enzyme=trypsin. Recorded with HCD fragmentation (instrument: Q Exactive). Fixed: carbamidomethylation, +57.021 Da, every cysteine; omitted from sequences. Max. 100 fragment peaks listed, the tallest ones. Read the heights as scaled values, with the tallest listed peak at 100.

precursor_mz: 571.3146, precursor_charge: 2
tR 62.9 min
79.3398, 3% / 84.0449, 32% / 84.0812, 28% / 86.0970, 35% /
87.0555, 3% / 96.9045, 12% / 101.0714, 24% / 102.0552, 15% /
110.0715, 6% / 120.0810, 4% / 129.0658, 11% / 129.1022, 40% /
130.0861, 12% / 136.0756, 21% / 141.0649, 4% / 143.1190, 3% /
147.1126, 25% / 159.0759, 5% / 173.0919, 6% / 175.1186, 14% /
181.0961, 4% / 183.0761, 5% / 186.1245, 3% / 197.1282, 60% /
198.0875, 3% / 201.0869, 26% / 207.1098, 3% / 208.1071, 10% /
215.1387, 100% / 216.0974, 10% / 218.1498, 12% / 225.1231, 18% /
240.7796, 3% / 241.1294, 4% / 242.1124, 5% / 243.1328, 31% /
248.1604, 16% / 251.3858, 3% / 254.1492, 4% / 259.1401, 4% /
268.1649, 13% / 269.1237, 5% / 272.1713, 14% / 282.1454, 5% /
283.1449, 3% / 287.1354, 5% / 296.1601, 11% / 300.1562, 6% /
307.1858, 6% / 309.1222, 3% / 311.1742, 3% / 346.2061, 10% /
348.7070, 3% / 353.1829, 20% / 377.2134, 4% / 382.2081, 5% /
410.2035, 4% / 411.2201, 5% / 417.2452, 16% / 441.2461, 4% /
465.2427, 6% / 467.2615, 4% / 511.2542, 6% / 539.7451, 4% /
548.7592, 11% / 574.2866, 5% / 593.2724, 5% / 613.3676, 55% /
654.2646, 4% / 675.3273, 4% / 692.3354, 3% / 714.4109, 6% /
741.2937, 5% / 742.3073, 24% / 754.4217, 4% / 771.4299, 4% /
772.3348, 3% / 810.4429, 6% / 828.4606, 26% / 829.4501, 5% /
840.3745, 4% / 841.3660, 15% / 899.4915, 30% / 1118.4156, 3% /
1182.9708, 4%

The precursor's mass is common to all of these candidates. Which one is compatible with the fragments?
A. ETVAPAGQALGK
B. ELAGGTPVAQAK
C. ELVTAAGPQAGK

Answer: B

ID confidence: 0.99
Marked peaks: 84.0449 -> E-H2O immonium, 84.0812 -> K-NH3 immonium, 86.0970 -> L/I immonium, 101.0714 -> Q immonium, 102.0552 -> a1, 129.0658 -> internal AG, 129.1022 -> y1-H2O, 130.0861 -> y1-NH3, 141.0649 -> internal GT-H2O, 147.1126 -> y1, 159.0759 -> internal GT, 197.1282 -> internal PV, 198.0875 -> internal GGT-H2O, 215.1387 -> a2, 216.0974 -> internal GGT, 218.1498 -> y2, 225.1231 -> b2-H2O, 243.1328 -> b2, 268.1649 -> internal PVA, 287.1354 -> internal AGGT, 296.1601 -> b3-H2O, 307.1858 -> y6++, 346.2061 -> y3, 348.7070 -> y7-H2O++, 353.1829 -> b4-H2O, 377.2134 -> y8-H2O++, 410.2035 -> b5-H2O, 417.2452 -> y4, 441.2461 -> y10-H2O++, 467.2615 -> internal PVAQA, 511.2542 -> b6-H2O, 613.3676 -> y6, 714.4109 -> y7, 771.4299 -> y8, 810.4429 -> y9-H2O, 828.4606 -> y9, 899.4915 -> y10